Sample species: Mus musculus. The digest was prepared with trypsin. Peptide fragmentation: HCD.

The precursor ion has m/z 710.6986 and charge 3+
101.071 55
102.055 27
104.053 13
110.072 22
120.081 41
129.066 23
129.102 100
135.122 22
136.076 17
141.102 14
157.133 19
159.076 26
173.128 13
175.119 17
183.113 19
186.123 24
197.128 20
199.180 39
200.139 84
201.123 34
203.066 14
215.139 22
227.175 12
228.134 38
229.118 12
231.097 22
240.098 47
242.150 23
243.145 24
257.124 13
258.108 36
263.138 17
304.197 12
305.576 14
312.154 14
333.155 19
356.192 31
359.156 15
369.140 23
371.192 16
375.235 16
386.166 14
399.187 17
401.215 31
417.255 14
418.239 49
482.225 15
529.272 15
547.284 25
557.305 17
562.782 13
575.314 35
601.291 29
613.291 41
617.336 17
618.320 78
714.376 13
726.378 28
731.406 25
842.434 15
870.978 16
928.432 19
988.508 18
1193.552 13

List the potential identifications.
NLQQEISDLTEQIAEGGKR(+0.98) (prob. 0.90)

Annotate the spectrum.
y2 304.20 | y4 418.24 | y5 547.28 | y6 618.32 | y7 731.41 | y9 988.51 | b2 228.13 | b3 356.19 | b5 613.29 | b6 726.38 | b8 928.43 | y1-NH3 159.08 | y4-NH3 401.22 | y5-H2O 529.27 | y6-NH3 601.29 | y7-NH3 714.38 | y8-NH3 842.43 | a2 200.14 | AEG-H2O internal 240.10 | GGK internal 243.15 | AEG internal 258.11 | TEQ internal 359.16 | QEI internal 371.19 | QQE internal 386.17 | imm. Q 101.07 | imm. E 102.06

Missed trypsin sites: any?
1 left uncut: after K18.

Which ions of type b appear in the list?
b2, b3, b5, b6 and b8.

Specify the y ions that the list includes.
y2, y4, y5, y6, y7 and y9.